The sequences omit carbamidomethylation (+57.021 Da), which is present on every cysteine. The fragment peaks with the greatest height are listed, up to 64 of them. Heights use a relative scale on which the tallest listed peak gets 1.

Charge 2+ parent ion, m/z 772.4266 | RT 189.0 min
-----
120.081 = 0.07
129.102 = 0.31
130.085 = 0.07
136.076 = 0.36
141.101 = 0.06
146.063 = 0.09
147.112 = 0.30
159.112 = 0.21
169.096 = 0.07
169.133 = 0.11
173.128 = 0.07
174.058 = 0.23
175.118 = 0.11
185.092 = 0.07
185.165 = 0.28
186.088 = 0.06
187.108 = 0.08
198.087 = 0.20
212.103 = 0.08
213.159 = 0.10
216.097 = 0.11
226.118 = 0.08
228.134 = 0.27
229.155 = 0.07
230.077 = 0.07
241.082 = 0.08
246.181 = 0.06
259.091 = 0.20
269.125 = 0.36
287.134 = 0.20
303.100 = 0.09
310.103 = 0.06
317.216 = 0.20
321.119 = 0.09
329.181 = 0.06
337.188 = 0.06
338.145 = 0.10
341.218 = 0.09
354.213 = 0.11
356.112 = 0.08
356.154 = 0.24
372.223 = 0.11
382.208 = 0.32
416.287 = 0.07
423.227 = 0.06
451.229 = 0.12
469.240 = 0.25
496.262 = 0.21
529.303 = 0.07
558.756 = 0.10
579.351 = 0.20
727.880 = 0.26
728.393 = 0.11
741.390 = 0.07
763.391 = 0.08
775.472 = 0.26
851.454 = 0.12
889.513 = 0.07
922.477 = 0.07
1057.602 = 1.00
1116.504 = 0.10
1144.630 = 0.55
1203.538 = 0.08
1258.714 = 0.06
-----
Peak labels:
  147.112 y1 +K
  317.216 y3 +GI
  416.287 y4 +V
  579.351 y5 +Y
  775.472 y7 +PV
  889.513 y8 +N
  1057.602 y10 +PA
  529.303 y10²⁺
  1144.630 y11 +S
  186.088 b3 +AGG
  287.134 b4 +T
  129.102 y1-H2O
  130.085 y1-NH3
  728.393 y15-NH3²⁺
  269.125 b4-H2O
  382.208 b5-H2O
  469.240 b6-H2O
  141.101 int PA-CO
  169.096 int PA
  185.092 int SP
  198.087 int GGT-H2O
  212.103 int NP
  216.097 int GGT
  329.181 int GGTL
  136.076 Imm-Y
Top candidate: AGGTLSPANPVYVGIK, probability 99%
Mods: none
Theoretical neutral mass: 1542.8406 Da
Intensity explained: 55%
Backbone bonds with an ion: 10 of 15
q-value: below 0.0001
Precursor neutral mass: 1542.839 Da

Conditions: The sample comes from Trichoplax sp. H2. Experimental condition: material: whole animals. Digestion of the proteins employed trypsin. Acquired on Q Exactive with HCD.